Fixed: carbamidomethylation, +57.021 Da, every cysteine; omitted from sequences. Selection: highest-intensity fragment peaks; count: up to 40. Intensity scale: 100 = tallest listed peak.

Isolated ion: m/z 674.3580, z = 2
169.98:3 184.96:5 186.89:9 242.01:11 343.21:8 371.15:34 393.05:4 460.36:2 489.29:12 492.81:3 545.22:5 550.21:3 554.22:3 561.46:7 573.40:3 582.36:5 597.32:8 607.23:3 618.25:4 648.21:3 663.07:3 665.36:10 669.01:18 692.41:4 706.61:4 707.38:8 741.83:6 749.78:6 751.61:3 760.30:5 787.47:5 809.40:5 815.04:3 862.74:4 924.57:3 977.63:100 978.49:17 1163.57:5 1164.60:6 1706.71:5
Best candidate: IAGEPGDFTVTLK (99%)
Modified residues: none
Formula: C61H98N14O20
Mass error: -5.0 ppm
Ion assignments:
977.63  y9
371.15  b4
978.49  y9 M+1
489.29  y9++
242.01  b3
665.36  prec-H2O++
561.46  y5
787.47  b8
184.96  b2
1163.57  y11
582.36  y11++
573.40  y11-H2O++
460.36  y4

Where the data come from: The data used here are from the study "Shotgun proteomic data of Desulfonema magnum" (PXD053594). In terms of species, the sample is from Desulfonema magnum str. Montpellier. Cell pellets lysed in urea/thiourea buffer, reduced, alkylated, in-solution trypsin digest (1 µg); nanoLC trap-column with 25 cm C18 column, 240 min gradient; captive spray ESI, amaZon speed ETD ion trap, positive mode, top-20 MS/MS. Recorded for this sample: material: cells; medium: phenylacetate; extract: whole-cell lysate, in-solution tryptic digest (shotgun). For digestion, trypsin was used. The experiment used Bruker Daltonics amaZon series as its mass spectrometer. Low-resolution MS/MS; allow 0.5 m/z on fragment masses.